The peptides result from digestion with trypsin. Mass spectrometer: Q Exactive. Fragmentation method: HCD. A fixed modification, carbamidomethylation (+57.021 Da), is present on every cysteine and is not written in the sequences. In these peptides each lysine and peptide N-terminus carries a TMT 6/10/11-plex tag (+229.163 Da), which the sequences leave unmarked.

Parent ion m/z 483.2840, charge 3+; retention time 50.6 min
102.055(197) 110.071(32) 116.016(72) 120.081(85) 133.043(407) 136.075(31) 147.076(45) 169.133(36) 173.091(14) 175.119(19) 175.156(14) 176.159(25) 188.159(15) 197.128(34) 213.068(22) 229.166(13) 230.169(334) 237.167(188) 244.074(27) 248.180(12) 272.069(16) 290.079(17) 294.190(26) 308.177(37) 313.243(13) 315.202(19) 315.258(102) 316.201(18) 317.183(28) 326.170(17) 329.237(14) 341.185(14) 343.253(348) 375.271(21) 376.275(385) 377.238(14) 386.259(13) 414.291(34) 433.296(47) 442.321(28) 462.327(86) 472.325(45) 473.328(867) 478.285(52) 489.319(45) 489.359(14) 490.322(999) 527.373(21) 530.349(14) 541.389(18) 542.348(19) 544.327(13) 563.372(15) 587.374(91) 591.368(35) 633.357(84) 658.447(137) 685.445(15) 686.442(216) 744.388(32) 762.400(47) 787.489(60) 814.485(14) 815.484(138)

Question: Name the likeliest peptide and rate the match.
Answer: LFPVECPK
Estimated confidence: 99%

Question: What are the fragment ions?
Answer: 490.322: b2 | 473.328: y2 | 133.043: Imm-C(cam) | 376.275: y1 | 343.253: b1 | 230.169: tag ion | 686.442: b4 | 102.055: Imm-E | 237.167: y2(2+) | 815.484: b5 | 658.447: a4 | 315.258: a1 | 587.374: b3 | 462.327: a2 | 120.081: Imm-F | 633.357: y3 | 787.489: a5 | 762.400: y4 | 169.133: internal PV-CO | 197.128: internal PV | 744.388: y4-H2O | 317.183: y3(2+) | 326.170: internal PVE | 290.079: internal EC | 272.069: internal EC-H2O

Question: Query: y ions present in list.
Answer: y1, y2, y3 and y4.

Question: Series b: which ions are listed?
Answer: b1, b2, b3, b4 and b5.

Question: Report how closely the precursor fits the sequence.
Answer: Computed m/z 483.2843, giving -0.6 ppm error.